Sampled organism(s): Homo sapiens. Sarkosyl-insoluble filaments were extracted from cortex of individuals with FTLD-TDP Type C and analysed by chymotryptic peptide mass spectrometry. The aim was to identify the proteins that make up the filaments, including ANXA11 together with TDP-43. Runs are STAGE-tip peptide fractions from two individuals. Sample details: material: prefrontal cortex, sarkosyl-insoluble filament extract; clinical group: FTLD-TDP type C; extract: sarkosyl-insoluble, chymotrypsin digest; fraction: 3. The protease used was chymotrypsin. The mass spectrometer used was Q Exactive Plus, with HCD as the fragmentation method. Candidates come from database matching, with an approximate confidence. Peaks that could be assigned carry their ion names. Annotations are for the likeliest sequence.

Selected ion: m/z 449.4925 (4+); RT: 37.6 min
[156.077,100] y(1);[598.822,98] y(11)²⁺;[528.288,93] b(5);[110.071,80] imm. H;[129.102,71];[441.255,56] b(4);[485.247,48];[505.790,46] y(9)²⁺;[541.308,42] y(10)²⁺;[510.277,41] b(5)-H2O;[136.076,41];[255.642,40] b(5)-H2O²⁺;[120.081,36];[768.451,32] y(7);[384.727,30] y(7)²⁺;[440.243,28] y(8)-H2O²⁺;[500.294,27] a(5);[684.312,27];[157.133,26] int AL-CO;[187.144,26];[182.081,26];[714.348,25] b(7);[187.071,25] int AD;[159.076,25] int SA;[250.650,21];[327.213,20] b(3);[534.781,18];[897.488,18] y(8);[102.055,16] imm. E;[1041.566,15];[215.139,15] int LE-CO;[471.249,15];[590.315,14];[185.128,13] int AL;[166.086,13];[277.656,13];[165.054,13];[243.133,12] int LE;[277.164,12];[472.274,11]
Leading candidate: RLGNSADALESAKRAVH
Assignment confidence: very high
Monoisotopic mass: 1793.9496 Da; Share of listed intensity explained: 69%; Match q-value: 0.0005; Precursor neutral mass: 1793.941 Da; Peptide ends: one end was not made by the enzyme; Residues the ladder does not order: R1-G3, S11-V16